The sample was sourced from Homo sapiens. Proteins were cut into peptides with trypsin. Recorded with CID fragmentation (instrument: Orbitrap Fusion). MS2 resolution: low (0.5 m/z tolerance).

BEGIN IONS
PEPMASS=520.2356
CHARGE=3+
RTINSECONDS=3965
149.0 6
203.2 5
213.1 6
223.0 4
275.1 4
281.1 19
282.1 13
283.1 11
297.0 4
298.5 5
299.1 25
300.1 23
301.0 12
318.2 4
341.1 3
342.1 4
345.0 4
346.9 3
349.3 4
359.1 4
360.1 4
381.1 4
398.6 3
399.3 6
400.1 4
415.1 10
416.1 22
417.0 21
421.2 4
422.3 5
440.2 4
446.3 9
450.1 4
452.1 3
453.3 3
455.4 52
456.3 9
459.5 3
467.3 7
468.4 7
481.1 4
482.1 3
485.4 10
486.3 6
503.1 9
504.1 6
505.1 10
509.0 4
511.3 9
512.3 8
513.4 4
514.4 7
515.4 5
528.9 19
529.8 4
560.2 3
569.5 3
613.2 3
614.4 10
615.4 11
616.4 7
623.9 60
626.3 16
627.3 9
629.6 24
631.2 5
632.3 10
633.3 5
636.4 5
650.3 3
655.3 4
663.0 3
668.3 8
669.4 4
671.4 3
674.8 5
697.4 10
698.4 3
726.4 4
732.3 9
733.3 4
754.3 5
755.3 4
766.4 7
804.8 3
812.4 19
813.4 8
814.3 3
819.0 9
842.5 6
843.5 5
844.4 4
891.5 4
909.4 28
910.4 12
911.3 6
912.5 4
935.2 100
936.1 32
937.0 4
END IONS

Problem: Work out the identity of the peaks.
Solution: 416.1 -> b4+, 440.2 -> y3+, 446.3 -> y8-H2O++, 455.4 -> y8++, 485.4 -> b5-H2O+, 503.1 -> b5+, 511.3 -> y4+, 528.9 -> y9++, 626.3 -> y5+, 632.3 -> b6-H2O+, 650.3 -> b6+, 697.4 -> y6+, 698.4 -> y6+ isotope, 812.4 -> y7+, 813.4 -> y7+ isotope, 909.4 -> y8+, 910.4 -> y8+ isotope

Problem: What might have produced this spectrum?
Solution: {"QSVTSFPDADAFHH": "high, 99%"}

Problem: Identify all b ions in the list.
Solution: b4, b5 and b6.